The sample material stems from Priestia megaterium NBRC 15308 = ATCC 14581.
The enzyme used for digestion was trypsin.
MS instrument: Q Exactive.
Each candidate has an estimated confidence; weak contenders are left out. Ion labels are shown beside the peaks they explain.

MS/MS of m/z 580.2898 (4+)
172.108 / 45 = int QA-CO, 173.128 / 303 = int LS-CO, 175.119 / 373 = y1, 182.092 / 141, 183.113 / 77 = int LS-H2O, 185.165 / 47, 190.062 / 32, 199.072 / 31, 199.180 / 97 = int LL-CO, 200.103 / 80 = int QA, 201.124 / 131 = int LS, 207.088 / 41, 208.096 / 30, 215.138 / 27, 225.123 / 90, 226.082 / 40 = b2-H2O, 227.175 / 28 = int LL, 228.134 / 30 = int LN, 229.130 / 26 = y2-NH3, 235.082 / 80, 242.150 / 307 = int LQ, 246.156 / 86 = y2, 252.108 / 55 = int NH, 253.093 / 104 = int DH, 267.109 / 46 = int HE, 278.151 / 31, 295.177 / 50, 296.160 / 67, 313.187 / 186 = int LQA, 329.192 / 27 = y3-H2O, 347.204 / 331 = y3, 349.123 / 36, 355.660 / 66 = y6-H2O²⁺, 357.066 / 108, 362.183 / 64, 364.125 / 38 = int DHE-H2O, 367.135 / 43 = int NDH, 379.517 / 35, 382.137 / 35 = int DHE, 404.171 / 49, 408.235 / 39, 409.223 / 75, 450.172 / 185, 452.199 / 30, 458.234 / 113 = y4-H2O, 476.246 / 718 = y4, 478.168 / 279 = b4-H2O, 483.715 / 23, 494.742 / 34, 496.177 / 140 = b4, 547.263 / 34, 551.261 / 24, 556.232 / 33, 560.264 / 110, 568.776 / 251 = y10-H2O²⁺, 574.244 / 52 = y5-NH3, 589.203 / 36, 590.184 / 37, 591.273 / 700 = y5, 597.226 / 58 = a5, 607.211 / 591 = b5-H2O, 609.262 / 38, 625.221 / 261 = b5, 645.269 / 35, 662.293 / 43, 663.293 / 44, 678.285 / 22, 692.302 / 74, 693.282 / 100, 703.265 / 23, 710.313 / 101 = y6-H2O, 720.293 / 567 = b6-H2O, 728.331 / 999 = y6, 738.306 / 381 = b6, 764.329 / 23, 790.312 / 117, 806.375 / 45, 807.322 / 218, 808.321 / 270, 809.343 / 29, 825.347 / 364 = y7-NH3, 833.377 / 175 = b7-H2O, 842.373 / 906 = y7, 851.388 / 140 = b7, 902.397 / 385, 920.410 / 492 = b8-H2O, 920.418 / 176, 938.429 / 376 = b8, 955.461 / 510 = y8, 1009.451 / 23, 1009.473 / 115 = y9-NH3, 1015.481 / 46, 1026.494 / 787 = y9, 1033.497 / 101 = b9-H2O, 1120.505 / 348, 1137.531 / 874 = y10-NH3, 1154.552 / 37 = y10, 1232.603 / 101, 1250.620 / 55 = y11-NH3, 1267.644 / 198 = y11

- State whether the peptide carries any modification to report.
  None.

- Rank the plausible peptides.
  ENDHELLSLLQALNHDETAR
How sure: 99%

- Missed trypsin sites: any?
  None were missed.

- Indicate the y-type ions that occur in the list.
  y1, y2, y3, y4, y5, y6, y7, y8, y9, y10 and y11.

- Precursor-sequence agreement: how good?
  +0.1 ppm, based on a calculated m/z of 580.2897.

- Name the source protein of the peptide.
  Porphobilinogen deaminase (hemC, A0A0B6AGN1), residues 206 to 225.